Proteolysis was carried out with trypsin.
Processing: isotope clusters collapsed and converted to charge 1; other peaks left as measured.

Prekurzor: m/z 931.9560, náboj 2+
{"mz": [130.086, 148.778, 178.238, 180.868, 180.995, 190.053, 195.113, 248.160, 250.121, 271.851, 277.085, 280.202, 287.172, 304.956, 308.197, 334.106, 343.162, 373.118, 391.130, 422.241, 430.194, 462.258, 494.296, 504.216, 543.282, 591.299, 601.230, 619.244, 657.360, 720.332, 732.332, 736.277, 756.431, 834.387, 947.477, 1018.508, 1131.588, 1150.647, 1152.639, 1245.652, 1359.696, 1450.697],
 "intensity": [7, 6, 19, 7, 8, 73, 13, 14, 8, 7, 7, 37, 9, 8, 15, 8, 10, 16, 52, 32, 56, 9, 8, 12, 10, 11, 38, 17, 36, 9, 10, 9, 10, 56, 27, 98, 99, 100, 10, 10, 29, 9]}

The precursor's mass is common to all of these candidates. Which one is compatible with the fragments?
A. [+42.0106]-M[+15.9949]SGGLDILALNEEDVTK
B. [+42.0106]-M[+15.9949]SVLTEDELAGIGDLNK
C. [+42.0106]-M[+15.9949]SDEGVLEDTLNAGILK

A

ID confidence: 0.99
Peak identities:
1131.59 → y10
1018.51 → y9
190.05 → b1
834.39 → y7
391.13 → b4
601.23 → b6-H2O
1359.70 → y12
947.48 → y8
619.24 → b6
373.12 → b4-H2O
248.16 → y2
504.22 → b5
591.30 → y5
732.33 → b7
343.16 → GGLD internal
462.26 → y4
720.33 → y6
334.11 → b3
277.09 → b2
130.09 → y1-NH3